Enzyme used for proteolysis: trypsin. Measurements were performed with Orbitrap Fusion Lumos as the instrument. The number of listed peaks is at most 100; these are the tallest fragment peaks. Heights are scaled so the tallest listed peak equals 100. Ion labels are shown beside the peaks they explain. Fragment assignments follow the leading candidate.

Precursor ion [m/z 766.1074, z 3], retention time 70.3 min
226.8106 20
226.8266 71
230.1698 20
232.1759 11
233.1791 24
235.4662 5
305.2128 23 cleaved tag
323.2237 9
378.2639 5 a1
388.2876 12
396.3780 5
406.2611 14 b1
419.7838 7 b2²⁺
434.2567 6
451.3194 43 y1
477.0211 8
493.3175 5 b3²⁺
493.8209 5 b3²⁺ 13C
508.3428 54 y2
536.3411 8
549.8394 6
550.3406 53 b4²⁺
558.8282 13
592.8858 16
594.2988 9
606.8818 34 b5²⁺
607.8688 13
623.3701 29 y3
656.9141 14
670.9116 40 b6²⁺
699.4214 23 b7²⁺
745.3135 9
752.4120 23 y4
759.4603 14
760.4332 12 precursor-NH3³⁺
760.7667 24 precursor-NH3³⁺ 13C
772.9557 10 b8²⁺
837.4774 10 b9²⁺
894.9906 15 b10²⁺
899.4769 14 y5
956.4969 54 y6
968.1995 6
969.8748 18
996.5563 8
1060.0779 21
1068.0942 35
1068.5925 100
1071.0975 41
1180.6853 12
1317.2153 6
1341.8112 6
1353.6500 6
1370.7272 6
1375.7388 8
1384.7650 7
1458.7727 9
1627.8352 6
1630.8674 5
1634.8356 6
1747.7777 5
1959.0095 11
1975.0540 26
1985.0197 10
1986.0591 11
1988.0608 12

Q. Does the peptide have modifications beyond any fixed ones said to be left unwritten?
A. Modified: yes (a TMTpro tag on the N-terminus, a TMTpro tag on K2 and a TMTpro tag on K12).

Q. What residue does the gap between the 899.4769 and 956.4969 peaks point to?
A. The gap comes to 57.0200. The residue that fits is glycine (G), residue mass 57.0215.

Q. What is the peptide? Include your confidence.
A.
#1 [TMTpro]-TK[TMTpro]FNLQGFEDGK[TMTpro]: confident, 99%

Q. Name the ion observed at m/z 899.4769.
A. m/z 899.4769 is due to y5, that is, the last 5 residues (FEDGK), charge 1+.

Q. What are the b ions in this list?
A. b1, b2, b3, b4, b5, b6, b7, b8, b9 and b10.